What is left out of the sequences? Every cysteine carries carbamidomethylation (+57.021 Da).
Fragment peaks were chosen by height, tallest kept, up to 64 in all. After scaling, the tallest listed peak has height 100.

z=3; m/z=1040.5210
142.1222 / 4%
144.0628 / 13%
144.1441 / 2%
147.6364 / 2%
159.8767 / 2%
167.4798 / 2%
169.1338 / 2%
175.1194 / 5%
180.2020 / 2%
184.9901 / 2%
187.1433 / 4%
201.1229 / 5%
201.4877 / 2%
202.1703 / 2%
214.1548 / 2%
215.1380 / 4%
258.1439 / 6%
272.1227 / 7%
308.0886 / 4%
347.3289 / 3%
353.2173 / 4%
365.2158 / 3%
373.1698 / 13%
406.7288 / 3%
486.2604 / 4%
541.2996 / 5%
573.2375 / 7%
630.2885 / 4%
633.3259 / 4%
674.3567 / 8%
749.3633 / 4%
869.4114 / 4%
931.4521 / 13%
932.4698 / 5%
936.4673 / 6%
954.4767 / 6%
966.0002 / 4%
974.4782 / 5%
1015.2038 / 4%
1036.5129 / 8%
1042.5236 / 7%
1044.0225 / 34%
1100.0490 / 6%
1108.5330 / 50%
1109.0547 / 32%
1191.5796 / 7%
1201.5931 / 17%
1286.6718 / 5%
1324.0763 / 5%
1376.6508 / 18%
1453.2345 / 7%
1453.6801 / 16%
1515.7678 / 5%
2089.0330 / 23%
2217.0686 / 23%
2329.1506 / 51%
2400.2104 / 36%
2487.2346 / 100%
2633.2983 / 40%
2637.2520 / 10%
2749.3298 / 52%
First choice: LTK(fo)DFSALESQLQDTQELLQEENRQK, high
PTMs: formylation on K3
Formula: C132H215N37O50
Precursor mass error: -0.2 ppm
Share of listed intensity explained: 58%
Cleavages seen: 13 of 25
Protein's organism: Homo sapiens
Ion assignments:
2487.23,y21
2749.33,y23
2329.15,y19
1108.53,y18^2
2400.21,y20
1044.02,y17^2
931.45,y7
373.17,int(TK(fo)D)
674.36,y5
1191.58,y20-H2O^2
1453.23,y24^2
272.12,int(K(fo)D)
258.14,y2-NH3
1100.05,y18-NH3^2
936.47,y15^2
1286.67,y10
1515.77,y12
187.14,a2
215.14,b2
353.22,b3-H2O
633.33,b5
486.26,b4

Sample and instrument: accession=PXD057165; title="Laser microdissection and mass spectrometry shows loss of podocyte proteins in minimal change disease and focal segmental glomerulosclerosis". Sample species: Homo sapiens. Digestion protease: trypsin. The instrument was Q Exactive.